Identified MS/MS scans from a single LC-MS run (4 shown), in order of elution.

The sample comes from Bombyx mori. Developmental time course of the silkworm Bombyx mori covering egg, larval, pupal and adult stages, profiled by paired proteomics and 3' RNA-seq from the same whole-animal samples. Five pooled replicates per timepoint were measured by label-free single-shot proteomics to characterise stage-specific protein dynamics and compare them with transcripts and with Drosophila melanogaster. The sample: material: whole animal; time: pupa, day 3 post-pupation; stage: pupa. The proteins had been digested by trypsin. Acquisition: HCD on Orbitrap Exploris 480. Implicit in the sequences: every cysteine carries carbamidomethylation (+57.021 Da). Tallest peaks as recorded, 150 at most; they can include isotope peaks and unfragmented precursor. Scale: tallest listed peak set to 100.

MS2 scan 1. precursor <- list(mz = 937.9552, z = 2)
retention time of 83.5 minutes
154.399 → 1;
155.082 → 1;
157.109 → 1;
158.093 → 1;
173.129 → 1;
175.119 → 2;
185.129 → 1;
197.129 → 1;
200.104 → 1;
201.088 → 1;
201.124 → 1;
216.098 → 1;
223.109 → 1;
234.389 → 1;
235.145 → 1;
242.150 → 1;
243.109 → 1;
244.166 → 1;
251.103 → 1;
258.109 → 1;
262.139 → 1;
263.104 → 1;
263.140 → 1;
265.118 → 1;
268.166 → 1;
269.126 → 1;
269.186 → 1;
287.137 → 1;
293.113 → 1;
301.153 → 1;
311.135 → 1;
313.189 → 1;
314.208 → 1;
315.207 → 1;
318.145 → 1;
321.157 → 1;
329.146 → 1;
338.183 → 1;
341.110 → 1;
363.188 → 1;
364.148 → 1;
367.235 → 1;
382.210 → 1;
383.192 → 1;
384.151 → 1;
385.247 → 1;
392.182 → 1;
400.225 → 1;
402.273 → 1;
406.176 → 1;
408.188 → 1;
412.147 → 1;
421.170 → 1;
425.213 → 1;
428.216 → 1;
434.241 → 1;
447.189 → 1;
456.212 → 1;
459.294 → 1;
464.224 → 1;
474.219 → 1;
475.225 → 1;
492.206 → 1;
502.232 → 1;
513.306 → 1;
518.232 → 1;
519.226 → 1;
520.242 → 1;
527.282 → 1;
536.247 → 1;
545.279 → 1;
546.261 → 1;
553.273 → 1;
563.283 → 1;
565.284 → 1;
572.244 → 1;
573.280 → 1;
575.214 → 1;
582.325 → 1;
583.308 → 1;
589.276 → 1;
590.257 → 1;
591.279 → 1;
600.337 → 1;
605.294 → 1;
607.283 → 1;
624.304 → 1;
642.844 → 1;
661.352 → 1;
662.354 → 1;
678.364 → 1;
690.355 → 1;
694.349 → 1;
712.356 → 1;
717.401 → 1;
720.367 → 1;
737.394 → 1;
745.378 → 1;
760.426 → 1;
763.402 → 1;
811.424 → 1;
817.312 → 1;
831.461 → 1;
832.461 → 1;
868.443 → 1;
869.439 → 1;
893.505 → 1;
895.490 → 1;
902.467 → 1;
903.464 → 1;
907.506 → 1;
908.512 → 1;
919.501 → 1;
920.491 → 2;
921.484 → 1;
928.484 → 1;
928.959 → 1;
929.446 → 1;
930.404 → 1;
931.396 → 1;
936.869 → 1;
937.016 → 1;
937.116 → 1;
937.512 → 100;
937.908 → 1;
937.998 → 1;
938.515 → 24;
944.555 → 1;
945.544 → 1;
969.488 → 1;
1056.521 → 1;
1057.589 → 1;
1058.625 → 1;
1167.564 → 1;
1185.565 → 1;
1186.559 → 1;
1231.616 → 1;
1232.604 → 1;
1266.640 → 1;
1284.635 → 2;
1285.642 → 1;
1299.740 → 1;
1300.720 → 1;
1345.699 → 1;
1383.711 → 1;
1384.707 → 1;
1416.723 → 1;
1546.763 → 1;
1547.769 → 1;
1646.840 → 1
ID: AGAEYVVESTGVFTTTDK (confidence 99%)
Chemical formula: C82H127N19O31 | Calculated mass: 1873.8945 Da | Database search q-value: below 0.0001
Matched peaks:
* 262.139 = y2 +DK
* 363.188 = y3 +T
* 565.284 = y5 +TT
* 712.356 = y6 +F
* 811.424 = y7 +V
* 868.443 = y8 +G
* 969.488 = y9 +T
* 1056.521 = y10 +S
* 1185.565 = y11 +E
* 1284.635 = y12 +V
* 1383.711 = y13 +V
* 1546.763 = y14 +Y
* 200.104 = b3 +AGA
* 329.146 = b4 +E
* 492.206 = b5 +Y
* 591.279 = b6 +V
* 690.355 = b7 +V
* 694.349 = y6-H2O
* 1167.564 = y11-H2O
* 311.135 = b4-H2O
* 301.153 = a4
* 563.283 = a6
* 662.354 = a7
* 928.959 = precursor-H2O 2+
* 929.446 = precursor-NH3 2+
* 258.109 = internal-GAE
* 364.148 = internal-AEY
* 392.182 = internal-EYV
* 421.170 = internal-GAEY
* 869.439 = y8 M+1
* 1186.559 = y11 M+1
* 1285.642 = y12 M+1
* 1384.707 = y13 M+1
* 1547.769 = y14 M+1

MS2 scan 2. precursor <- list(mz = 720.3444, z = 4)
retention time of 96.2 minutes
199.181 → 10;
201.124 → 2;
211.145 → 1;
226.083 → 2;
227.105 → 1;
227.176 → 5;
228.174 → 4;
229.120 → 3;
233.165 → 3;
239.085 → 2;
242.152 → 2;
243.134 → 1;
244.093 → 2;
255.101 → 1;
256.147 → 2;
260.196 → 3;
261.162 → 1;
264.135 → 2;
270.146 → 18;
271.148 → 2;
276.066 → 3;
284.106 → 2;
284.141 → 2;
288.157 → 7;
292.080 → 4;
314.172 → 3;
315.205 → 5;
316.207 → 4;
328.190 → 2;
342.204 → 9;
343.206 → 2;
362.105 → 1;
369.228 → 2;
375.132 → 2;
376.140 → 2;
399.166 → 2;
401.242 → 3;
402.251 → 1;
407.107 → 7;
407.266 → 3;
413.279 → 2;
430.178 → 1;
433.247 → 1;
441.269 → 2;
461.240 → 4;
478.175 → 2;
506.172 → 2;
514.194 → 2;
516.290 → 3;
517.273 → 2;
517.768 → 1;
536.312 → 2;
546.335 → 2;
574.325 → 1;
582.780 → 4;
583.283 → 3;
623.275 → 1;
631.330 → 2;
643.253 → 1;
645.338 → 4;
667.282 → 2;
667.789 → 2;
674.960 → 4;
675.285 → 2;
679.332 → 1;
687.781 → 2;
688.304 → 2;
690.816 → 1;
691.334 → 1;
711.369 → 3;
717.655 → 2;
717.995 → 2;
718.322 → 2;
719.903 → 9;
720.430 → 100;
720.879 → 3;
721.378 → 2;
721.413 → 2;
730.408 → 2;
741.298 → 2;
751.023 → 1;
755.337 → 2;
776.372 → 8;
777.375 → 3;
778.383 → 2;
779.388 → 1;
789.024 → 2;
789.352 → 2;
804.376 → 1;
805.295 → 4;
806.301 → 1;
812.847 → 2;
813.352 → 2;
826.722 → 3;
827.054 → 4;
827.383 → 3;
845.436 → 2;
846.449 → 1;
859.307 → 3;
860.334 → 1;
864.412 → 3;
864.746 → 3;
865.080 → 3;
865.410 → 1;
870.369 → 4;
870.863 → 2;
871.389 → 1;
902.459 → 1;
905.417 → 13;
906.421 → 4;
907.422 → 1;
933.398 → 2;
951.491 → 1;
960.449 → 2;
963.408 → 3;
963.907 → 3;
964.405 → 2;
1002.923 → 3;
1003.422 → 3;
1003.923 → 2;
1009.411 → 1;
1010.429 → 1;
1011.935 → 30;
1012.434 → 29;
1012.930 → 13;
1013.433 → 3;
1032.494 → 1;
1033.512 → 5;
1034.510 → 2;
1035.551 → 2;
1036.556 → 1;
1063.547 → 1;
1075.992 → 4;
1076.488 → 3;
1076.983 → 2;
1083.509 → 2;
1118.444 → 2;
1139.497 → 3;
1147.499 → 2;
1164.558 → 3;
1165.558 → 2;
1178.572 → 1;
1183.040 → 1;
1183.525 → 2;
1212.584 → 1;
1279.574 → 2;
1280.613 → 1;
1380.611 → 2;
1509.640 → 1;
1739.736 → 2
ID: SSILLDVKPWDDETDMKEMENQVR (confidence 99%)
Chemical formula: C122H196N32O44S2 | Calculated mass: 2877.3525 Da | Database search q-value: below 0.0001
Matched peaks:
* 402.251 = y3 +QVR
* 516.290 = y4 +N
* 645.338 = y5 +E
* 776.372 = y6 +M
* 905.417 = y7 +E
* 1033.512 = y8 +K
* 1164.558 = y9 +M
* 582.780 = y9 2+
* 1279.574 = y10 +D
* 1380.611 = y11 +T
* 690.816 = y11 2+
* 755.337 = y12 2+ +E
* 812.847 = y13 2+ +D
* 1739.736 = y14 +D
* 870.369 = y14 2+
* 963.408 = y15 2+ +W
* 1011.935 = y16 2+ +P
* 674.960 = y16 3+
* 1075.992 = y17 2+ +K
* 717.655 = y17 3+
* 1183.040 = y19 2+ +DV
* 789.024 = y19 3+
* 826.722 = y20 3+ +L
* 864.412 = y21 3+ +L
* 288.157 = b3 +SSI
* 401.242 = b4 +L
* 314.172 = y5-H2O 2+
* 1002.923 = y16-H2O 2+
* 270.146 = b3-H2O
* 199.181 = internal-IL-CO
* 201.124 = internal-SI
* 226.083 = internal-EN-H2O
* 227.176 = internal-IL
* 228.174 = internal-VK
* 229.120 = internal-LD
* 244.093 = internal-EN
* 256.147 = internal-PW-CO
* 284.141 = internal-PW
* 328.190 = internal-LDV
* 342.204 = internal-LLD
* 375.132 = internal-MEN
* 399.166 = internal-PWD
* 441.269 = internal-LLDV
* 514.194 = internal-PWDD
* 271.148 = b3-H2O M+1
* 343.206 = internal-LLD M+1
* 583.283 = y9 2+ M+1
* 717.995 = y17 3+ M+1
* 777.375 = y6 M+1
* 778.383 = y6 M+2
* 779.388 = y6 M+3
* 789.352 = y19 3+ M+1
* 813.352 = y13 2+ M+1
* 827.054 = y20 3+ M+1
* 827.383 = y20 3+ M+2
* 864.746 = y21 3+ M+1
* 865.080 = y21 3+ M+2
* 865.410 = y21 3+ M+3
* 870.863 = y14 2+ M+1
* 906.421 = y7 M+1
* 907.422 = y7 M+2
* 963.907 = y15 2+ M+1
* 964.405 = y15 2+ M+2
* 1003.422 = y16-H2O 2+ M+1
* 1003.923 = y16-H2O 2+ M+2
* 1012.434 = y16 2+ M+1
* 1012.930 = y16 2+ M+2
* 1013.433 = y16 2+ M+3
* 1034.510 = y8 M+1
* 1076.488 = y17 2+ M+1
* 1076.983 = y17 2+ M+2
* 1165.558 = y9 M+1

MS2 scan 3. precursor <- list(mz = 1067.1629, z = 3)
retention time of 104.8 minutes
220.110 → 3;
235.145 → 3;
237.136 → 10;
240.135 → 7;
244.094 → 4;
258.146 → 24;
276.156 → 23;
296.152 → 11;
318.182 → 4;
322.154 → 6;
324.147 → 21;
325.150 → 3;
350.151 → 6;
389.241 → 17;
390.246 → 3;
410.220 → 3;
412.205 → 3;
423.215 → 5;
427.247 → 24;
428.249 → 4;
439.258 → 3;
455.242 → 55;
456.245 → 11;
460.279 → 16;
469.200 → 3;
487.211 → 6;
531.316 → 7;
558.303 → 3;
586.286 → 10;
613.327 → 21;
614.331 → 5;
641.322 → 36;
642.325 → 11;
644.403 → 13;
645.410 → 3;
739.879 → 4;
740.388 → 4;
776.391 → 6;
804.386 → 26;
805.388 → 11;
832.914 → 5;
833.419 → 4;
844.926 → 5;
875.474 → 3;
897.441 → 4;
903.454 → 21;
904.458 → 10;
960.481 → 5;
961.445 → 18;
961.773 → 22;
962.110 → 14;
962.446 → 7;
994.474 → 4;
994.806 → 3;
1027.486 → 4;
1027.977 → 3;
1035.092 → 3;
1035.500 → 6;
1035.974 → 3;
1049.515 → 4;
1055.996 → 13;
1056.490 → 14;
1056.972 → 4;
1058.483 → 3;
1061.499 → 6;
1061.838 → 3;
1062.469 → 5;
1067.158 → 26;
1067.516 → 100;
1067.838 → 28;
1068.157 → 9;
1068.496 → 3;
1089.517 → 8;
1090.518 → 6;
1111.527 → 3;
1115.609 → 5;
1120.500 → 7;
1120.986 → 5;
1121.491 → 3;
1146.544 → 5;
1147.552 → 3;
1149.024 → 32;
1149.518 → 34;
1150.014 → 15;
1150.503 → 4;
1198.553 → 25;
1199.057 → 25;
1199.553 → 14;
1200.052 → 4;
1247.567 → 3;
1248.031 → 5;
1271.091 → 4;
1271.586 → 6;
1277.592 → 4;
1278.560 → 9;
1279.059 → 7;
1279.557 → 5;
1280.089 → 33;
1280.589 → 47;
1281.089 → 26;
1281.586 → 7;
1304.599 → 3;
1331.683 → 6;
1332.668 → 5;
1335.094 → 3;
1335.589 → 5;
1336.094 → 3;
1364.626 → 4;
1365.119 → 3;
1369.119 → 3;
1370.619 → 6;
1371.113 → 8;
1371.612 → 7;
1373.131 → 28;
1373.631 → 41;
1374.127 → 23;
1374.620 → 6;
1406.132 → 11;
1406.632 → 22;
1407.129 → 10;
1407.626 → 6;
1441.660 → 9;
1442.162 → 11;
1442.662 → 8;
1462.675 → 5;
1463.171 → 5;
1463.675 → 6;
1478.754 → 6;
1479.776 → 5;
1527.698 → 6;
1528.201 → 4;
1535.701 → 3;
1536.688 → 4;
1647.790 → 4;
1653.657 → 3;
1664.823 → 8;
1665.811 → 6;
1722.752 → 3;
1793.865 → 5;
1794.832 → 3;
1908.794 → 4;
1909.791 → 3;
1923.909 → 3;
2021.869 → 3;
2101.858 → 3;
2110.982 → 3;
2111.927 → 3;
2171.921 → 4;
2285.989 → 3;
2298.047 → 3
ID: AFVHWYVGEGMEEGEFSEAREDLAALEK (confidence 99%)
Chemical formula: C143H207N35O47S | Calculated mass: 3198.4604 Da | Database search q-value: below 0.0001
Matched peaks:
* 276.156 = y2 +EK
* 389.241 = y3 +L
* 460.279 = y4 +A
* 531.316 = y5 +A
* 644.403 = y6 +L
* 1115.609 = y10
* 558.303 = y10 2+
* 1331.683 = y12 +SE
* 1478.754 = y13 +F
* 739.879 = y13 2+
* 1664.823 = y15 +GE
* 832.914 = y15 2+
* 1793.865 = y16 +E
* 897.441 = y16 2+
* 1027.486 = y18 2+ +ME
* 2110.982 = y19 +G
* 1055.996 = y19 2+
* 1120.500 = y20 2+ +E
* 1149.024 = y21 2+ +G
* 1198.553 = y22 2+ +V
* 1280.089 = y23 2+ +Y
* 1373.131 = y24 2+ +W
* 1441.660 = y25 2+ +H
* 961.445 = y25 3+
* 318.182 = b3 +AFV
* 455.242 = b4 +H
* 641.322 = b5 +W
* 804.386 = b6 +Y
* 903.454 = b7 +V
* 960.481 = b8 +G
* 1089.517 = b9 +E
* 1146.544 = b10 +G
* 1277.592 = b11 +M
* 1406.632 = b12 +E
* 1278.560 = b22 2+
* 1335.094 = b23 2+ +L
* 1370.619 = b24 2+ +A
* 1406.132 = b25 2+ +A
* 1462.675 = b26 2+ +L
* 258.146 = y2-H2O
* 1647.790 = y15-NH3
* 1271.091 = y23-H2O 2+
* 1364.626 = y24-NH3 2+
* 427.247 = a4
* 613.327 = a5
* 776.391 = a6
* 1061.499 = precursor-NH3 3+
* 237.136 = internal-VH
* 244.094 = internal-GEG
* 296.152 = internal-HW-CO
* 322.154 = internal-WY-CO
* 324.147 = internal-HW
* 350.151 = internal-WY
* 423.215 = internal-VHW
* 487.211 = internal-HWY
* 325.150 = internal-HW M+1
* 390.246 = y3 M+1
* 428.249 = a4 M+1
* 456.245 = b4 M+1
* 614.331 = a5 M+1
* 642.325 = b5 M+1
* 645.410 = y6 M+1
* 805.388 = b6 M+1
* 833.419 = y15 2+ M+1
* 904.458 = b7 M+1
* 961.773 = y25 3+ M+1
* 962.110 = y25 3+ M+2
* 962.446 = y25 3+ M+3
* 1056.490 = y19 2+ M+1
* 1061.838 = precursor-NH3 3+ M+1
* 1090.518 = b9 M+1
* 1147.552 = b10 M+1
* 1149.518 = y21 2+ M+1
* 1150.014 = y21 2+ M+2
* 1199.057 = y22 2+ M+1
* 1199.553 = y22 2+ M+2
* 1200.052 = y22 2+ M+3
* 1271.586 = y23-H2O 2+ M+1
* 1279.059 = b22 2+ M+1
* 1279.557 = b22 2+ M+2
* 1280.589 = y23 2+ M+1
* 1281.089 = y23 2+ M+2
* 1281.586 = y23 2+ M+3
* 1335.589 = b23 2+ M+1
* 1336.094 = b23 2+ M+2
* 1365.119 = y24-NH3 2+ M+1
* 1371.113 = b24 2+ M+1
* 1371.612 = b24 2+ M+2
* 1373.631 = y24 2+ M+1
* 1374.127 = y24 2+ M+2
* 1374.620 = y24 2+ M+3
* 1407.626 = b12 M+1
* 1442.162 = y25 2+ M+1
* 1442.662 = y25 2+ M+2
* 1463.171 = b26 2+ M+1
* 1463.675 = b26 2+ M+2

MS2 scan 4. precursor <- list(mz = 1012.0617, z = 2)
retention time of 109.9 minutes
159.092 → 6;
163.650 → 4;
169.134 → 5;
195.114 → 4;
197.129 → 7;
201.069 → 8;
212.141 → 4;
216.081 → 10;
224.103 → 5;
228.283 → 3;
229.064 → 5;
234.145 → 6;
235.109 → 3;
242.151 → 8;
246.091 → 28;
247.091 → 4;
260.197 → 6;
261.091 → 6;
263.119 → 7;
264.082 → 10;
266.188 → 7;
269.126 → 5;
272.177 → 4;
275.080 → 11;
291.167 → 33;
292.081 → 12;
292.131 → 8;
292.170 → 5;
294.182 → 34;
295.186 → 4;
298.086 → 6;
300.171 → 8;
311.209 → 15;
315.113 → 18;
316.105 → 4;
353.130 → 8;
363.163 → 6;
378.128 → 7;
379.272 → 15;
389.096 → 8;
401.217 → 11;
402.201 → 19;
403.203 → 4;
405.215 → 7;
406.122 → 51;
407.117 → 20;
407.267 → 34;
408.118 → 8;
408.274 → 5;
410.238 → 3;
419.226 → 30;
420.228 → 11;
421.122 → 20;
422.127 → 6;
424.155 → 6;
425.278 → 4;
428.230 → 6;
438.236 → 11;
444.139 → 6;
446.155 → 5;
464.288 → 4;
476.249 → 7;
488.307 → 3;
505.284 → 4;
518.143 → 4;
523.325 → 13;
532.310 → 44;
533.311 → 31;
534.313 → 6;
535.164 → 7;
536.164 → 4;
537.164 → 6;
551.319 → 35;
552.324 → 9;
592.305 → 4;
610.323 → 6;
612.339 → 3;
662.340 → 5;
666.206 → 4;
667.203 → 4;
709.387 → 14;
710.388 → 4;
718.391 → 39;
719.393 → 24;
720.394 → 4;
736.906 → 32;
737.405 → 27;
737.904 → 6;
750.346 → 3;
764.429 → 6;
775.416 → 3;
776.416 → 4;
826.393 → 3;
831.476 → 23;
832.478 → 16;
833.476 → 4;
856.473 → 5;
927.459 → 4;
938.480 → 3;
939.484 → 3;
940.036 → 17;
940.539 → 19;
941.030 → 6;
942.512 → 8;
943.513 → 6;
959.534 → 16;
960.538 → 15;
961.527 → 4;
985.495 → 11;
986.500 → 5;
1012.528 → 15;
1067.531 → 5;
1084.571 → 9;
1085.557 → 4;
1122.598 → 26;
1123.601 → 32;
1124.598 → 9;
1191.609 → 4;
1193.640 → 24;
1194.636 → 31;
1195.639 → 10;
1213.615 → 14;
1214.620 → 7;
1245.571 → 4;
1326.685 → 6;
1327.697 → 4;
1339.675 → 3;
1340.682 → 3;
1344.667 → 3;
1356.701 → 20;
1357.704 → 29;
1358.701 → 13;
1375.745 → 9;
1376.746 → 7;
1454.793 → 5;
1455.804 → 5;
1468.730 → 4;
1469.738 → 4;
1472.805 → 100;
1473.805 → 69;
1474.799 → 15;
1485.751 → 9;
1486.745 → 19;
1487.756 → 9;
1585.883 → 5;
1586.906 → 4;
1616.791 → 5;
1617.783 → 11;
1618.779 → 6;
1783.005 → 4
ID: GSPPVIPPNSTLVFEVELK (confidence 90%)
Chemical formula: C94H151N21O28 | Calculated mass: 2022.1037 Da | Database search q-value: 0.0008
Matched peaks:
* 260.197 = y2 +LK
* 488.307 = y4 +VE
* 764.429 = y6 +FE
* 1375.745 = y12
* 1472.805 = y13 +P
* 736.906 = y13 2+
* 1585.883 = y14 +I
* 940.036 = y17 2+ +PPV
* 438.236 = b5
* 551.319 = b6 +I
* 1454.793 = y13-H2O
* 224.103 = b3-H2O
* 410.238 = a5
* 523.325 = a6
* 552.324 = b6 M+1
* 737.405 = y13 2+ M+1
* 737.904 = y13 2+ M+2
* 940.539 = y17 2+ M+1
* 1376.746 = y12 M+1
* 1455.804 = y13-H2O M+1
* 1473.805 = y13 M+1
* 1474.799 = y13 M+2
Apparently also in the isolation window: MNCMEYAYQLWLQGSK (2+), giving y2 234.145, b2 246.091, y3 291.167, b3 406.122, y4 419.226, y5 532.310, b4 537.164, b5 666.206, y6 718.391, y7 831.476, y8 959.534, y9 1122.598, y10 1193.640, y11 1356.701, y12 1485.751, y13 1616.791